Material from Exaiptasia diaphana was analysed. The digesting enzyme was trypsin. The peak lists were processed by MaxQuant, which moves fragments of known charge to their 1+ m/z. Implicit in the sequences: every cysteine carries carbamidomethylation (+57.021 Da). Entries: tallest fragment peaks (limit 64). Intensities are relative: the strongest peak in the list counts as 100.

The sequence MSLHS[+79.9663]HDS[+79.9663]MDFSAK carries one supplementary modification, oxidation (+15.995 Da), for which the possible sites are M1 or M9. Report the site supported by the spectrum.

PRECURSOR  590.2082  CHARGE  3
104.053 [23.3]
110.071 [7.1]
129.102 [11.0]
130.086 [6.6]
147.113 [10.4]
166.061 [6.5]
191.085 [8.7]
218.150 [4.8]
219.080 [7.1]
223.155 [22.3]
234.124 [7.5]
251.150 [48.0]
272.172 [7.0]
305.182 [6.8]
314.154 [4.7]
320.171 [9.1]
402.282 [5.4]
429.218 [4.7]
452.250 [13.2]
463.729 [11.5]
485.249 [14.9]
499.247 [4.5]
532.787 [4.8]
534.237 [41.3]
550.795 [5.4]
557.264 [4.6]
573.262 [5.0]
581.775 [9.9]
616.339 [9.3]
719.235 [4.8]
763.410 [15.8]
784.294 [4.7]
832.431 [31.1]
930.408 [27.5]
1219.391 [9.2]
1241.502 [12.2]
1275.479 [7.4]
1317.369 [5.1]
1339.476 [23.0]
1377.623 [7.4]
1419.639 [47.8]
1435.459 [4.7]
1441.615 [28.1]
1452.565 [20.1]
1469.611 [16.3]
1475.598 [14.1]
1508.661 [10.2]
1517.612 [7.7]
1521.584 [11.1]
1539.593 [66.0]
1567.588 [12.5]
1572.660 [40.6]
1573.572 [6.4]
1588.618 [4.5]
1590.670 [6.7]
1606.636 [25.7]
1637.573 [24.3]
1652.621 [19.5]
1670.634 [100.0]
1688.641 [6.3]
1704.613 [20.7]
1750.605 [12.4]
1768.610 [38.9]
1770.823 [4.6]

The modification resides on M9; written in full, MSLHS[+79.9663]HDS[+79.9663]M[+15.9949]DFSAK. The evidence from b2 at 219.080, y11²⁺ at 719.235 and y13 at 1637.573 fits M9 and not M1.

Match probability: 95%
Peak labels:
1539.593 → y13-H3PO4
1768.610 → p
1637.573 → y13
104.053 → immonium M
1339.476 → y11-H3PO4
1452.565 → y12-H3PO4
452.250 → y4
129.102 → y1-H2O
147.113 → y1
1219.391 → b10-H3PO4
191.085 → a2
110.071 → immonium H
219.080 → b2
305.182 → y3
130.086 → y1-NH3
1573.572 → y13-CH4SO
1317.369 → b10
218.150 → y2
719.235 → y11²⁺
314.154 → b3-H2O